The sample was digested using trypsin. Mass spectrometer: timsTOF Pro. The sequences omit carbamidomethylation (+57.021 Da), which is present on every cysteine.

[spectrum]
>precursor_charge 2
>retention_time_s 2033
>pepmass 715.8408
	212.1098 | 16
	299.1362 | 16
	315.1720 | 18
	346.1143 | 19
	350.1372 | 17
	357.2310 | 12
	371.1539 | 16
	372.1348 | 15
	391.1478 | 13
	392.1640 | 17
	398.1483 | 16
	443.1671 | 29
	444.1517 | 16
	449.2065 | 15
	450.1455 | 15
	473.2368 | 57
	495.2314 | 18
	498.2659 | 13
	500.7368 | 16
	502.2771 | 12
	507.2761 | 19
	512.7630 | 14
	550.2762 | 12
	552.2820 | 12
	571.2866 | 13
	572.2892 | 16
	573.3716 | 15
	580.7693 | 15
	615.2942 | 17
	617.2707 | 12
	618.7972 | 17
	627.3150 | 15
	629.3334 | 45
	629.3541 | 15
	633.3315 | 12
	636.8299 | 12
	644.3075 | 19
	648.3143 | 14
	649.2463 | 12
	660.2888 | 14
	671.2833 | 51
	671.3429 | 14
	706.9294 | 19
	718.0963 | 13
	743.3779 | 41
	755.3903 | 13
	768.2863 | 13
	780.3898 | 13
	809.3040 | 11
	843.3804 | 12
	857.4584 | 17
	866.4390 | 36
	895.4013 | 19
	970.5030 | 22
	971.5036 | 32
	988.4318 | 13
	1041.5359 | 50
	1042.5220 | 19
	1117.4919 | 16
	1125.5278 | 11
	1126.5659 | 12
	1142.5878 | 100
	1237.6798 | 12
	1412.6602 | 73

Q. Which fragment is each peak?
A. 473.2368 -> y3, 629.3334 -> y5, 743.3779 -> y6, 970.5030 -> y8, 1041.5359 -> y9, 1142.5878 -> y10, 512.7630 -> y9-NH3^2, 627.3150 -> y11-NH3^2, 372.1348 -> b3-H2O, 443.1671 -> b4-H2O, 444.1517 -> b4-NH3, 671.2833 -> b6-NH3

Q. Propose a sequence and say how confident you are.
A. CQTANLNGVYYK [0.99]

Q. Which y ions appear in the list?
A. y3, y5, y6, y8, y9 and y10.